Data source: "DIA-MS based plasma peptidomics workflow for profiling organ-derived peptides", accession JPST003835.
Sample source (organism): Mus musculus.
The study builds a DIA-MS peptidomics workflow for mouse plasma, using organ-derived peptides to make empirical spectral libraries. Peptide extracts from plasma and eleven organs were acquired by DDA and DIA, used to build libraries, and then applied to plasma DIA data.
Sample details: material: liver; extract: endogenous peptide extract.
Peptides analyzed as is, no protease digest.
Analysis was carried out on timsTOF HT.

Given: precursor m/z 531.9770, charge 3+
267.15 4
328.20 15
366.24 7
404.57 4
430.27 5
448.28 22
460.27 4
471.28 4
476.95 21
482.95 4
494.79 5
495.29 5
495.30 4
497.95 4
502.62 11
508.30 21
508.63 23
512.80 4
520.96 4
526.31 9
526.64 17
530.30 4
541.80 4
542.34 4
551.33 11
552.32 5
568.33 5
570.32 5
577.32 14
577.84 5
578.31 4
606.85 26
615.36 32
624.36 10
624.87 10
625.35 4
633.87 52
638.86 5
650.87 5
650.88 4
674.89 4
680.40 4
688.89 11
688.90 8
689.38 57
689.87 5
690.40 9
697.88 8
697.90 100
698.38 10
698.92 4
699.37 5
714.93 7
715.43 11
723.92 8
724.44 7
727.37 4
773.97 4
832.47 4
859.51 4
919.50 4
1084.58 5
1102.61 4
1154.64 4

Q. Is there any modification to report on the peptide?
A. No.

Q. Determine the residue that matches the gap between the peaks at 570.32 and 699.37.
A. Measured gap 129.05 versus residue mass 129.04: a match to glutamate (E).

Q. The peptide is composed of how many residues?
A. Its length is 13 residues.

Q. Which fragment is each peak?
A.
697.90 y11²⁺
689.38 y11-NH3²⁺
633.87 y10²⁺
508.63 y12³⁺ 13C
448.28 y7²⁺
508.30 y12³⁺
328.20 b3
577.32 y9²⁺
688.89 y11-H2O²⁺
715.43 b12²⁺ 13C
624.87 y10-H2O²⁺
526.31 p-NH3³⁺
714.93 b12²⁺
552.32 b5-H2O
570.32 b5
568.33 b10-H2O²⁺
699.37 b6
650.87 b11²⁺
625.35 y10-NH3²⁺
512.80 y8²⁺

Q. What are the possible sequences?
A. AKQIEEARKVFKF
Assignment confidence: almost certain